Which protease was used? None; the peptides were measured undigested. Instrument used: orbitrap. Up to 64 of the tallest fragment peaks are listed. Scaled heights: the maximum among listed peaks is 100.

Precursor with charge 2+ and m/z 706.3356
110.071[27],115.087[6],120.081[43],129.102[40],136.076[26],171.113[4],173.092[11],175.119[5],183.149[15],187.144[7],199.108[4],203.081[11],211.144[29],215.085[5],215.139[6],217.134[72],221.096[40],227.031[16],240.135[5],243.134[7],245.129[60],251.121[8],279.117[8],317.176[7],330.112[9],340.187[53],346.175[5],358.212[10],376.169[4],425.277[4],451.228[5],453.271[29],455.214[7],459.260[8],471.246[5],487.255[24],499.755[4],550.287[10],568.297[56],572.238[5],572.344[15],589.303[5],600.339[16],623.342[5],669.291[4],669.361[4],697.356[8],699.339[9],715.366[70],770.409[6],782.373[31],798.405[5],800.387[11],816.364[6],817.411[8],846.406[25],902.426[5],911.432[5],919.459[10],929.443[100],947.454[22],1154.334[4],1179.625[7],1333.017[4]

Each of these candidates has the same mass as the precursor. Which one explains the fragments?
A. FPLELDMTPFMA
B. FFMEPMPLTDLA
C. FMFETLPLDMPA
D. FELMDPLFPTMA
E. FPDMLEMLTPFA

Chosen: A (FPLELDMTPFMA). Matches (b and y ions) = 8 for A, 0 for B, 1 for C, 2 for D and 1 for E.

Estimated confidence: 99%
Annotated peaks: {"immonium F": 120.081, "TP-CO internal": 171.113, "PL-CO internal": 183.149, "TP internal": 199.108, "PL internal": 211.144, "LE-CO internal": 215.139, "a2": 217.134, "y2": 221.096, "LE internal": 243.134, "b2": 245.129, "FM-CO internal": 251.121, "FM internal": 279.117, "PLE internal": 340.187, "TPF internal": 346.175, "b3": 358.212, "PFM internal": 376.169, "PLEL internal": 453.271, "a4": 459.260, "LELD internal": 471.246, "b4": 487.255, "PLELD internal": 568.297, "a5": 572.344, "b5": 600.339, "b6-H2O": 697.356, "PLELDM internal": 699.339, "b6": 715.366, "b7": 846.406, "a8": 919.459, "b8-H2O": 929.443, "b8": 947.454}